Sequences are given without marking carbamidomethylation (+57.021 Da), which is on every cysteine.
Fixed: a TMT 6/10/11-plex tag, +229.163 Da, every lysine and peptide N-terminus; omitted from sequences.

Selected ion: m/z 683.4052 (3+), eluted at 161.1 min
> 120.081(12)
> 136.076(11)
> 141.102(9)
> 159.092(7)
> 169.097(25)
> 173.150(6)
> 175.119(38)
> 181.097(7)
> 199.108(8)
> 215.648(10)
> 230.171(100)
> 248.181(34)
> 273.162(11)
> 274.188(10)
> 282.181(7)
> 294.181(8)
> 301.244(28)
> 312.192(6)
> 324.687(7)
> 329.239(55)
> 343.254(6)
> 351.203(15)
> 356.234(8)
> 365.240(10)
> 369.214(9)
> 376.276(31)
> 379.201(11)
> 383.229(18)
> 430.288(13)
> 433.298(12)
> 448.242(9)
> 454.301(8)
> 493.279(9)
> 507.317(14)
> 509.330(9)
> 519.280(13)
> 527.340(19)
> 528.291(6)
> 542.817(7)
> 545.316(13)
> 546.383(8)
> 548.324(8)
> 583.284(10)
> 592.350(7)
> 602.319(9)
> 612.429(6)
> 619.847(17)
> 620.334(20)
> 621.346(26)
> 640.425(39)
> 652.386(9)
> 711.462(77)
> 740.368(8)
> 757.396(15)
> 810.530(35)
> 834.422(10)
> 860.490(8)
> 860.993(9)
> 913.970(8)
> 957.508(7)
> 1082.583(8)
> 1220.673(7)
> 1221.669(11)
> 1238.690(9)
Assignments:
  175.119 y1
  430.288 y3
  215.648 y3^2
  545.316 y4
  273.162 y4^2
  757.396 y6
  379.201 y6^2
  957.508 y8
  1238.690 y11
  619.847 y11^2
  860.490 y16^2
  329.239 b1
  527.340 b3
  640.425 b4
  711.462 b5
  810.530 b6
  528.291 y4-NH3
  740.368 y6-NH3
  1220.673 y11-H2O
  1221.669 y11-NH3
  509.330 b3-H2O
  301.244 a1
  612.429 a4
  141.102 internal-PA-CO
  169.097 internal-PA
  181.097 internal-PT-H2O
  199.108 internal-PT
  282.181 internal-PAI
  294.181 internal-PTL-H2O
  312.192 internal-PTL
  369.214 internal-PAIS
  383.229 internal-PTLA
  583.284 internal-PDDVR
  230.171 whole tag
  860.993 y16^2 13C
Interpretation: VPTLAVPAISLPDDVRR (prob. 0.99)
Mods: only the fixed ones
Chemical formula: C89[13C]4H159N24[15N]O26
Theoretical neutral mass: 2047.1993 Da
Cleavages seen: 10 of 16
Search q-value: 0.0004
Protein: DNA (cytosine-5)-methyltransferase 1 (DNMT1, P26358)
Organism: Homo sapiens
Measured neutral mass: 2047.194 Da
Order taken from the database: P2-T3, P7-I9, S10-L11, P12-D13, V15-R16

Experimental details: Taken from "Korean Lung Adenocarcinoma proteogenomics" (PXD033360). Sample species: Homo sapiens. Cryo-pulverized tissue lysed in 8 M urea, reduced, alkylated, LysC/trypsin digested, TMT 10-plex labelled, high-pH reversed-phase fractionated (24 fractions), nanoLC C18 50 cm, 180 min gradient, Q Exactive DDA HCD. Conditions of this sample: material: lung tissue; clinical group: never-smoker lung adenocarcinoma without EGFR or ALK alteration; extract: tryptic peptides, high-pH reversed-phase fraction, global proteome; fraction: 18. Protein cleavage by trypsin. Instrument = Q Exactive; fragmentation = HCD.